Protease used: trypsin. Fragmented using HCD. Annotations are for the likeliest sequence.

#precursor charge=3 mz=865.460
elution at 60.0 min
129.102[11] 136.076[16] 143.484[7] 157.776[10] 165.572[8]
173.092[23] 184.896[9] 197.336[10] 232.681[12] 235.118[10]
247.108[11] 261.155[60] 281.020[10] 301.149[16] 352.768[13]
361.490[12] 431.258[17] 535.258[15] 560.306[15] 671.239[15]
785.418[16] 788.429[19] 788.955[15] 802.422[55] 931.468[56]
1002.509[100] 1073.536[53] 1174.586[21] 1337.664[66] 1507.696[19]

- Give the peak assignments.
  261.155 (y3 +GGK), 431.258 (y5 +AV), 560.306 (y6 +E), 802.422 (y8 +EI), 931.468 (y9 +E), 1002.509 (y10 +A), 1073.536 (y11 +A), 1174.586 (y12 +T), 1337.664 (y13 +Y), 173.092 (b2 +TA), 301.149 (b3 +Q), 535.258 (b5 +PH), 129.102 (y1-H2O), 785.418 (y8-NH3), 788.429 (b15-NH3^2), 235.118 (int(PH)), 136.076 (immonium Y)

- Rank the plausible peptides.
  TAQPHPKLLGTIYTAAEEIEAVGGK - 90%

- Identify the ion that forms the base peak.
  m/z 1002.509 is due to y10, that is, the last 10 residues (AEEIEAVGGK), charge 1+.

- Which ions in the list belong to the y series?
  y3, y5, y6, y8, y9, y10, y11, y12 and y13.

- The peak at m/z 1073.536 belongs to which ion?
  That peak, m/z 1073.536, is y11: the last 11 residues (AAEEIEAVGGK), charge 1+.